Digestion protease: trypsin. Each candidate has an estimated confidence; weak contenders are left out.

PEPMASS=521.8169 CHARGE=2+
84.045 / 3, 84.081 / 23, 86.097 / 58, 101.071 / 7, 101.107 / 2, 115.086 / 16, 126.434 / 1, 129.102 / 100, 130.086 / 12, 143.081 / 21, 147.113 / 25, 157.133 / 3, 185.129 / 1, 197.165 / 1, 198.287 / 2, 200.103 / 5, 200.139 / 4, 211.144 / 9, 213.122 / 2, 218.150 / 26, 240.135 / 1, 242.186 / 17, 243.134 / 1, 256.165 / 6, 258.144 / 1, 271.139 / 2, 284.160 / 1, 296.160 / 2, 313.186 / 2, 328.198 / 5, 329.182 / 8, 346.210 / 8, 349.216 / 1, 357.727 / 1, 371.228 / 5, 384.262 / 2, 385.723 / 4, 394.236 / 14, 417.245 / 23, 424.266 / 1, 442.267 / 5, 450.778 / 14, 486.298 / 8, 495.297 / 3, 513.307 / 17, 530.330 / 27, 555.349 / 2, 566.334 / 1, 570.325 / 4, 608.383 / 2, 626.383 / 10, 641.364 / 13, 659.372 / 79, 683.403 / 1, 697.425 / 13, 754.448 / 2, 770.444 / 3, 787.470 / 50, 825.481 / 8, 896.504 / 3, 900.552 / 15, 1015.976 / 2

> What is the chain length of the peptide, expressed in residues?
The peptide is 10 residues long.

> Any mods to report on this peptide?
No, none to report.

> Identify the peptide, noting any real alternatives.
1. AALKEIAQAK | 0.99

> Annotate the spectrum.
E-H2O immonium (84.05), K-NH3 immonium (84.08), L/I immonium (86.10), Q immonium (101.07), K immonium (101.11), a2 (115.09), y1-H2O (129.10), y1-NH3 (130.09), b2 (143.08), y1 (147.11), int(AL-CO) (157.13), int(AL) (185.13), int(AQ) (200.10), y2-H2O (200.14), y2 (218.15), int(KE-H2O) (240.14), int(LK) (242.19), int(EI) (243.13), b3 (256.17), int(KE) (258.14), int(AQA) (271.14), int(IAQ) (313.19), y3-H2O (328.20), y3-NH3 (329.18), y3 (346.21), b7^2+ (349.22), int(LKE) (371.23), b4 (384.26), y7-NH3^2+ (385.72), y7^2+ (394.24), y4 (417.25), y8-NH3^2+ (442.27), y8^2+ (450.78), y9^2+ (486.30), b5-H2O (495.30), b5 (513.31), y5 (530.33), b6 (626.38), y6-H2O (641.36), y6 (659.37), b7 (697.43), y7-NH3 (770.44), y7 (787.47), b8 (825.48), y8 (900.55)

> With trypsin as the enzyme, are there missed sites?
Missed after K4; count 1.

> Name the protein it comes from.
Uncharacterized protein (SMACR_07559, A0A8S8ZYA4), residues 344 to 353.

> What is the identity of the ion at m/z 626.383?
m/z 626.383 is labelled b6, which refers to the first 6 residues (AALKEI), charge 1+.